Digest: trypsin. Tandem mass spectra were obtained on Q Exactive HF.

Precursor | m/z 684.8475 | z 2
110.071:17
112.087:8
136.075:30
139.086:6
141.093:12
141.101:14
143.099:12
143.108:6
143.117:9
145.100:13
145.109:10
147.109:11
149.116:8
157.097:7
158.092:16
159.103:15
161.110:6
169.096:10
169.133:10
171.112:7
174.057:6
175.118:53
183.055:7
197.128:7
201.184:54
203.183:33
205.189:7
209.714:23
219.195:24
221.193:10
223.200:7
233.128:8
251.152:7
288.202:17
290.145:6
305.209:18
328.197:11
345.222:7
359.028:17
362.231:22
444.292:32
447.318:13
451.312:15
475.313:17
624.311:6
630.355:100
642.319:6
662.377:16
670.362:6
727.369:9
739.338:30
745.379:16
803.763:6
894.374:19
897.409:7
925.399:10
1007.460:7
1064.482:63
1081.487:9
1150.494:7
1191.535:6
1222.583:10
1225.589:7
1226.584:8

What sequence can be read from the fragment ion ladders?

Precursor: m/z 684.8475; charge: 2+; neutral mass: 1367.680 Da.

y-ion ladder, read starting at the C-terminus, from H2O plus a proton (19.018):
y1 175.118: +156.100 = R
y2 288.202: +113.084 = L/I
y3 345.222: +57.020 = G
y4 444.292: +99.070 = V
y 630.355: +186.063 = a gap that could be W, or A + D, or E + G
y 745.379: +115.024 = a gap consistent with D
y 894.374: +148.995 = C(+45.99)
y 1007.460: +113.086 = L/I
What remains between the final y ion and the whole peptide (MH+)? 361.23 = G with the terminal +304.21

b ladder as read from the N-terminus, with a proton (1.007) as the base:
b1 362.231: +361.224 = G with the terminal +304.21
b2 475.313: +113.082 = L/I
b3 624.311: +148.998 = C(+45.99)
b4 739.338: +115.027 = a gap consistent with D
b 925.399: +186.061 = a gap that could be W, or A + D, or E + G
b 1081.487: +156.088 = a gap that could be R, or G + V
Last b ion to MH+ minus water: 269.19 = a gap that could be L/I + R

So far the sequence reads [+304.2054]-GLC[+45.9877]<gap 115.027><gap 186.061>VGLR, with masses in place of the unread parts. I and L are not distinguished.

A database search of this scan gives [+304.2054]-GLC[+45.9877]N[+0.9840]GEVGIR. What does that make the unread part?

The gap of 115.027 is N[+0.9840], calculated 115.027.
The gap of 186.061 is GE, calculated 186.064.
Its calculated mass is 1367.684 Da, and the precursor gives 1367.680.

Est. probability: 99%
Peak assignments:
m/z 112.087: imm R-NH3
m/z 143.117: int. GI-CO
m/z 157.097: int. VG
m/z 158.092: y(1)-NH3
m/z 171.112: int. GI
m/z 175.118: y(1)
m/z 288.202: y(2)
m/z 305.209: tag ion
m/z 328.197: y(3)-NH3
m/z 345.222: y(3)
m/z 362.231: b(1)
m/z 444.292: y(4)
m/z 447.318: a(2)
m/z 475.313: b(2)
m/z 624.311: b(3)
m/z 630.355: y(6)
m/z 727.369: y(7)-H2O
m/z 739.338: b(4)
m/z 745.379: y(7)
m/z 894.374: y(8)
m/z 897.409: a(6)
m/z 925.399: b(6)
m/z 1007.460: y(9)
m/z 1081.487: b(8)